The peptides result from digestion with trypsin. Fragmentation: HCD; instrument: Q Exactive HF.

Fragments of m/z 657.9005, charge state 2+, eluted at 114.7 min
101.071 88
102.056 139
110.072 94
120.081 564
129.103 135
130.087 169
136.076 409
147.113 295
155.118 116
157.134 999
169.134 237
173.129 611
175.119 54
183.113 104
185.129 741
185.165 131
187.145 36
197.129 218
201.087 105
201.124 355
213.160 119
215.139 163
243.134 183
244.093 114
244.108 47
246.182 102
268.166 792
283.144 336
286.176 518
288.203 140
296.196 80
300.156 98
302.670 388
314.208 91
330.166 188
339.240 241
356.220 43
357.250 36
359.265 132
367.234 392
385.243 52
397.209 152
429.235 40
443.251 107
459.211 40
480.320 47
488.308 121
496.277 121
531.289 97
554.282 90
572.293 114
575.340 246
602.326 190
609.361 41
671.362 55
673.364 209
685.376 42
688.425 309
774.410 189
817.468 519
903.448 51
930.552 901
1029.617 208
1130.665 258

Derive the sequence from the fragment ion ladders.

Precursor (2+) at m/z 657.9005: neutral mass 1313.786 Da.

From a start of water plus a proton (19.018), the y ions read from the C-terminal end:
y1 147.113: +128.095 = K
y2 246.182: +99.069 = V
y3 359.265: +113.083 = L/I
y4 488.308: +129.043 = E
y5 575.340: +87.032 = S
y6 688.425: +113.085 = L/I
y7 817.468: +129.043 = E
y8 930.552: +113.084 = L/I
y9 1029.617: +99.065 = V
y10 1130.665: +101.048 = T
Interval from the last y ion to the full peptide (MH+): 184.13 = possibly A + L/I

b series, N-terminal residue first, counted from a proton (1.007):
b2 185.129: +184.122 = possibly A + L/I
b3 286.176: +101.047 = T
b4 385.243: +99.067 = V

The steps fix [184.122 Da]TVLELSELVK, where a mass stands for residues that they leave open. L is written for L/I.

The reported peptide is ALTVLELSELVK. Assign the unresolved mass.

AL weighs 184.121, for the gap of 184.122.
Peptide mass: 1313.781 Da (calculated).

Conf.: confident, 99%
Annotation:
157.134,a2+
930.552,y8+
268.166,b3-H2O+
185.129,b2+
173.129,internal-TV-CO
817.468,y7+
286.176,b3+
367.234,b4-H2O+
201.124,internal-TV
688.425,y6+
147.113,y1+
1130.665,y10+
575.340,y5+
197.129,internal-LT-H2O
1029.617,y9+
330.166,internal-ELS
243.134,internal-LE
130.087,y1-NH3+
215.139,internal-LT
102.056,imm. E
129.103,y1-H2O+
359.265,y3+
185.165,internal-VL-CO
488.308,y4+
213.160,internal-VL
443.251,internal-TVLE
183.113,internal-TV-H2O
246.182,y2+
314.208,internal-LTV
296.196,internal-LTV-H2O
385.243,b4+
480.320,b5-H2O+
356.220,internal-LEL
609.361,b6-H2O+
429.235,internal-SELV
459.211,internal-ELSE
187.145,internal-LT-CO
357.250,a4+